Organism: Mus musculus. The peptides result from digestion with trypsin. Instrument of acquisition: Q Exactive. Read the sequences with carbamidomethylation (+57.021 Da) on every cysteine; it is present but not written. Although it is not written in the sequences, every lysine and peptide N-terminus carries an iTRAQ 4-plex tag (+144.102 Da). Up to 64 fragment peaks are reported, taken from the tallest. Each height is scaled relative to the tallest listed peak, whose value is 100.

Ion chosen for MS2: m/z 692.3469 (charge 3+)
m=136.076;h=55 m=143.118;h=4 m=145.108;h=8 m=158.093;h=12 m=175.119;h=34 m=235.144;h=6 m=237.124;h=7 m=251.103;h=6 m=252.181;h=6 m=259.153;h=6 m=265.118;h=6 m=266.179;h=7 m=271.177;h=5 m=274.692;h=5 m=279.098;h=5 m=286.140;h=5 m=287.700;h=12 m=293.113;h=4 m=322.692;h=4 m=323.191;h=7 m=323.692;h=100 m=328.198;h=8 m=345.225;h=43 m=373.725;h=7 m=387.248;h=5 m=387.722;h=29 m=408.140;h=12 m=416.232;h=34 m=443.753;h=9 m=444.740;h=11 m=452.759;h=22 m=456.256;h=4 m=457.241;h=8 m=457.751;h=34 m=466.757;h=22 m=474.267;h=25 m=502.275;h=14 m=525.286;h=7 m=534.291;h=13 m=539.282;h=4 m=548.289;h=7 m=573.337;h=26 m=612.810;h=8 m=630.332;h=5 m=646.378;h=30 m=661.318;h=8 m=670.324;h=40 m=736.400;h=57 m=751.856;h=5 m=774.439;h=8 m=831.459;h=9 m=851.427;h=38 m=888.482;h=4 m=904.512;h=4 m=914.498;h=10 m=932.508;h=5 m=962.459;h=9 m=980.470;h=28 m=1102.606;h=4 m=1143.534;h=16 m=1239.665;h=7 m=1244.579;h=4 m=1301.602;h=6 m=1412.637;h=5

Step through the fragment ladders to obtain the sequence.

Taking the precursor at m/z 692.3469 with its charge of 3+, we get a neutral mass of 2074.019 Da.

Series: y; read from: C-terminus; start: water plus a proton (19.018):
y1 175.119: +156.101 = R
y3 345.225: +170.106 = tentatively A + V, or G + L/I, order unknown
y4 474.267: +129.042 = E
y5 573.337: +99.070 = V
y6 736.400: +163.063 = Y
y7 851.427: +115.027 = D
y8 980.470: +129.043 = E
y9 1143.534: +163.064 = Y
y10 1244.579: +101.045 = T
y11 1301.602: +57.023 = G
Subtract the last y ion from the whole peptide (MH+): 773.42 = a gap that this step does not resolve

b series (read from the N-terminus; start 1.007, a proton):
b1 259.153: +258.146 = N with the terminal +144.10
b3 646.378: +387.225 = tentatively D + K(+144.10), order unknown
b4 774.439: +128.061 = Q
b5 831.459: +57.020 = G
b6 932.508: +101.049 = T

The steps fix N[gap 387.225]QGTYEDYVE[gap 170.106]R, where a mass stands for residues that they leave open.

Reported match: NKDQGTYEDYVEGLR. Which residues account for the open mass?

- K(+144.10)D: calculated 387.224, observed 387.225
- GL: calculated 170.106, observed 170.106
Its calculated mass is 2074.021 Da, and the precursor gives 2074.019.

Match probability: 99%
Ions assigned: 175.119 (y1+), 345.225 (y3+), 474.267 (y4+), 573.337 (y5+), 736.400 (y6+), 851.427 (y7+), 980.470 (y8+), 1143.534 (y9+), 1244.579 (y10+), 1301.602 (y11+), 259.153 (b1+), 266.179 (b2++), 646.378 (b3+), 323.692 (b3++), 774.439 (b4+), 387.722 (b4++), 831.459 (b5+), 416.232 (b5++), 932.508 (b6+), 466.757 (b6++), 548.289 (b7++), 612.810 (b8++), 670.324 (b9++), 751.856 (b10++), 158.093 (y1-NH3+), 271.177 (y2-NH3+), 328.198 (y3-NH3+), 456.256 (y4-H2O+), 457.241 (y4-NH3+), 962.459 (y8-H2O+), 1412.637 (y12-NH3+), 914.498 (b6-H2O+), 457.751 (b6-H2O++), 539.282 (b7-H2O++), 661.318 (b9-H2O++), 904.512 (a6+), 237.124 (internal TY-CO), 251.103 (internal DY-CO), 265.118 (internal TY), 279.098 (internal DY), 286.140 (internal VEG), 293.113 (internal YE), 408.140 (internal YED), 136.076 (imm. Y), 145.108 (intact tag)